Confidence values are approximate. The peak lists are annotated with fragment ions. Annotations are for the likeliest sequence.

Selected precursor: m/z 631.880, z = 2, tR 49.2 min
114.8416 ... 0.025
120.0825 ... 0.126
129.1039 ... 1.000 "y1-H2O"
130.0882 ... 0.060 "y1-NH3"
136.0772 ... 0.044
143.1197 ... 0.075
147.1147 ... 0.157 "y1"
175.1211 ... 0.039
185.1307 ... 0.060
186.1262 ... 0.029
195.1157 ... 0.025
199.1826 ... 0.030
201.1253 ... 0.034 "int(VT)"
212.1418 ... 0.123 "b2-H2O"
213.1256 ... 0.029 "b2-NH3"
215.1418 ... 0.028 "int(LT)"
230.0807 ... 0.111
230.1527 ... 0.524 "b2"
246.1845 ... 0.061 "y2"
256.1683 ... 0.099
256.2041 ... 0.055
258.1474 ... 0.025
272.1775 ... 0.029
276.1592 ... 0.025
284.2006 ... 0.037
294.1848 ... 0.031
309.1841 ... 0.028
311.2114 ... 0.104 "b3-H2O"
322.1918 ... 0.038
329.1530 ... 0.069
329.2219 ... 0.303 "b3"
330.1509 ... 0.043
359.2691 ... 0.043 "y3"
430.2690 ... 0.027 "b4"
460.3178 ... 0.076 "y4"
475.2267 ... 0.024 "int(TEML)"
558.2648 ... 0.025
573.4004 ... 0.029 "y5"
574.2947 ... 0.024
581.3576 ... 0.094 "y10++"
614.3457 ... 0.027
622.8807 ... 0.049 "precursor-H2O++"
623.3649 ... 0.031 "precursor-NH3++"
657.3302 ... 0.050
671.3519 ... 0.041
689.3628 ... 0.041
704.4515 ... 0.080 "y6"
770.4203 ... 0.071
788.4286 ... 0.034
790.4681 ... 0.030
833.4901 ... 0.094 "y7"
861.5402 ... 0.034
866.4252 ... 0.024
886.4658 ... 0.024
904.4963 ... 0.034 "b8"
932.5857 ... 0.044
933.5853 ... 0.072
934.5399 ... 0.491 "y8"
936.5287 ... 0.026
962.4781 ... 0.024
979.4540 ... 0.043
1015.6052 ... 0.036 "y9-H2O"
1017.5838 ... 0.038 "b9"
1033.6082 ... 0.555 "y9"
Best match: TKVTEMLTLVK
Confidence: secure, 99%
Other possibilities: none in contention
Theoretical neutral mass: 1261.7316 Da
Share of listed intensity explained: 71%
Bonds covered: 10 of 10
Precursor neutral mass: 1261.745 Da

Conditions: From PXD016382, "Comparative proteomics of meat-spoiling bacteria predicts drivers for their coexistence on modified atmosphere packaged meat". Sample conditions: material: bacterial cells; medium: meat simulation medium; time: exponential growth phase. Digestion enzyme: trypsin. Mass spectrometer: Q Exactive HF-X. Fragmentation method: HCD.